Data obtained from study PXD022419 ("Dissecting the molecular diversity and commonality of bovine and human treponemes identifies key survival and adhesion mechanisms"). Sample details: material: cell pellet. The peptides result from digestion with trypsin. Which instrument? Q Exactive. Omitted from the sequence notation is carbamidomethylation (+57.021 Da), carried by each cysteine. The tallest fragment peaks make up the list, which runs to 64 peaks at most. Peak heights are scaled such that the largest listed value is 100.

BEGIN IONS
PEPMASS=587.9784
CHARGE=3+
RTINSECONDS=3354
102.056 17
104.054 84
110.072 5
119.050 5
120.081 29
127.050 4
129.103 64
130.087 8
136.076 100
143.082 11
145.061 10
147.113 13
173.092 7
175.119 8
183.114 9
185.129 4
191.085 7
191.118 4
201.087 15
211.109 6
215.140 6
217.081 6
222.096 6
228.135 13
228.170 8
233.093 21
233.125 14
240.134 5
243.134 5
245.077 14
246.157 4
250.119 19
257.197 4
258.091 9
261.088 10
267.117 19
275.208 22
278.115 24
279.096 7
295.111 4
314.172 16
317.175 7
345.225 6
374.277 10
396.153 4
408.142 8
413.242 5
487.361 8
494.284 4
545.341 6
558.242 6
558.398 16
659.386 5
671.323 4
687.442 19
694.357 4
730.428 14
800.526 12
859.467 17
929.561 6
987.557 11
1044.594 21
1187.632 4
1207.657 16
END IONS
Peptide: LNFAEAEKEANSIVAR
Probability: 0.99
Mods: none
Formula: C76H124N22O26
Calculated monoisotopic mass: 1760.9057 Da
Explained intensity: 17%
Source protein: Signal peptidase I (lepB, A0A0B7GS14)
Residues: 333-348
Residues whose order the peaks leave open: L1-N2, A4-E5, A6-E7, S12-I13
Identified fragments: 102.056 [E immonium], 120.081 [F immonium], 175.119 [y1], 211.109 [b2-NH3], 228.135 [b2], 246.157 [y2], 345.225 [y3], 494.284 [y9++], 545.341 [y5], 659.386 [y6], 694.357 [y13++], 730.428 [y7], 859.467 [y8], 987.557 [y9], 1187.632 [y11]
Probably co-isolated: GSMYNYDEIEALVKK, charge 3, m/z 587.29; its peaks: 145.061 [b2], 147.113 [y1], 275.208 [y2], 374.277 [y3], 487.361 [y4], 558.398 [y5], 687.442 [y6], 800.526 [y7], 1044.594 [y9], 1207.657 [y10]